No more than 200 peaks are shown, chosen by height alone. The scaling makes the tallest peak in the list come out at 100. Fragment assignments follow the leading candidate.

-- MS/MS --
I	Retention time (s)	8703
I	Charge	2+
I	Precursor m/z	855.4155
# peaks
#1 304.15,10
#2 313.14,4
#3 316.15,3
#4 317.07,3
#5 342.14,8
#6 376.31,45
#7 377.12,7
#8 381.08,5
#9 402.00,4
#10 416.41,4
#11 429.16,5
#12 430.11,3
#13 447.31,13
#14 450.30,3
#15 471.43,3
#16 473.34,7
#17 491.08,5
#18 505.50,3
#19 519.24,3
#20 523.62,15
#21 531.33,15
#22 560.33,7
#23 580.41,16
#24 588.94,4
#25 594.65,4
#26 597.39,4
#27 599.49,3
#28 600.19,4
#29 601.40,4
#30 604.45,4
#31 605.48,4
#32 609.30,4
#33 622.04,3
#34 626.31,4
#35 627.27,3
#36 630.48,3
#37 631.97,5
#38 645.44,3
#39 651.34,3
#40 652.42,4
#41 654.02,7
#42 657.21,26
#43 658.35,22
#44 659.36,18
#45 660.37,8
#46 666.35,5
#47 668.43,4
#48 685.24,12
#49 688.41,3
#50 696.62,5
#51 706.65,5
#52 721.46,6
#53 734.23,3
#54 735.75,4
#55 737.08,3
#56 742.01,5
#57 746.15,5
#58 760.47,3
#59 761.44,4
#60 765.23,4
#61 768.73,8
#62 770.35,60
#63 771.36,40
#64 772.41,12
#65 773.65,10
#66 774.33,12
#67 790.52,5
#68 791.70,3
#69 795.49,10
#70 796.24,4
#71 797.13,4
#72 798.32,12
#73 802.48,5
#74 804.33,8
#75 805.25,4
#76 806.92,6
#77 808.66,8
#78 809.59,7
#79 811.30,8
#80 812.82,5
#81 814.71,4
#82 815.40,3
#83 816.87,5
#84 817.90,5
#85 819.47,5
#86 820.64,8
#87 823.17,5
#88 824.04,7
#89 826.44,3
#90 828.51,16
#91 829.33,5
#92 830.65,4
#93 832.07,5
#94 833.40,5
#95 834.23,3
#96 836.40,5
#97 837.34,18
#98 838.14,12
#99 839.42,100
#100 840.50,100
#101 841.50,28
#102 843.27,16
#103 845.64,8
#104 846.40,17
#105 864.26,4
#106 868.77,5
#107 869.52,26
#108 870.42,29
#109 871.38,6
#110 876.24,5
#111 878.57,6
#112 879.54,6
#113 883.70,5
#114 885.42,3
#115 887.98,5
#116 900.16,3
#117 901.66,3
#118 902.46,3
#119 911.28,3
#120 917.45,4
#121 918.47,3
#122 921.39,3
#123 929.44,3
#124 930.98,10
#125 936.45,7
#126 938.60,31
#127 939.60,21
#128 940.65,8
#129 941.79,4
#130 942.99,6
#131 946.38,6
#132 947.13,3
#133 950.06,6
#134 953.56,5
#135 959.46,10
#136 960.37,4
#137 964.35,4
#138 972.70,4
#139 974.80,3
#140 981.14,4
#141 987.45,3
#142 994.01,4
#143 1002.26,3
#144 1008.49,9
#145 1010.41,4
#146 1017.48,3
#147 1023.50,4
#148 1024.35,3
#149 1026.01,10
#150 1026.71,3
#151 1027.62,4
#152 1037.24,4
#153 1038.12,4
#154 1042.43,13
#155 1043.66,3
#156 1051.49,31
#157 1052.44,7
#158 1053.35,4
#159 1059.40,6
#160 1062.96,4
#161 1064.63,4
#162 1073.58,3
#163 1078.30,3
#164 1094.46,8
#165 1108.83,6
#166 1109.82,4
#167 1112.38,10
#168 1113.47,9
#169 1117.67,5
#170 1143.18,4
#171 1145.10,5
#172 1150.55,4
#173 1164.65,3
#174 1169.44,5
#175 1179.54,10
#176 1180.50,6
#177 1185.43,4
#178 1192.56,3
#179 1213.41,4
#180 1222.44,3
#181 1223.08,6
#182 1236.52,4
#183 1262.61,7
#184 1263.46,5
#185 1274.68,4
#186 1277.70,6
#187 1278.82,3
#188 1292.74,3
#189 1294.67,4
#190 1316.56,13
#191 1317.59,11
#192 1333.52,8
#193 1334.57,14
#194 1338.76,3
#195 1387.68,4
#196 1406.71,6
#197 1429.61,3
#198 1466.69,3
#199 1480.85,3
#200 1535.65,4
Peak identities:
m/z 1051.49: b6
m/z 846.40: prec-H2O^2
m/z 531.33: b2
m/z 774.33: y6
m/z 304.15: y2
m/z 1179.54: y9
m/z 1052.44: b6 13C
m/z 936.45: b5
m/z 1406.71: b9
m/z 1180.50: y9 13C
m/z 1535.65: b10
m/z 1294.67: y10
m/z 1164.65: b7
Peptide: [TMT6plex]-WDEFEDILEER 90%
Molecular formula: C74[13C]4H113N16[15N]O26 | Theoretical neutral mass: 1708.8147 Da | Precursor mass error: +1.0 ppm | Bond coverage: 7 of 10 | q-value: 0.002 | Protein's organism: Homo sapiens | Measured neutral mass: 1708.816 Da | Residues whose order the peaks leave open: E3-E5, L8-E9

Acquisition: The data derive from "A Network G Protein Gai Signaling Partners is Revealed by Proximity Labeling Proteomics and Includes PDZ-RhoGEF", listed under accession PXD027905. The sample under study is from Homo sapiens. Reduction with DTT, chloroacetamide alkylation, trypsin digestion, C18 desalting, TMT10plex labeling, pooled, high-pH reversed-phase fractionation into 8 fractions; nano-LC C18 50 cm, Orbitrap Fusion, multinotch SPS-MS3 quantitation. Cleavage enzyme: trypsin. The mass spectrometer used was Orbitrap Fusion, with CID as the fragmentation method. MS2 resolution: low (0.5 m/z tolerance).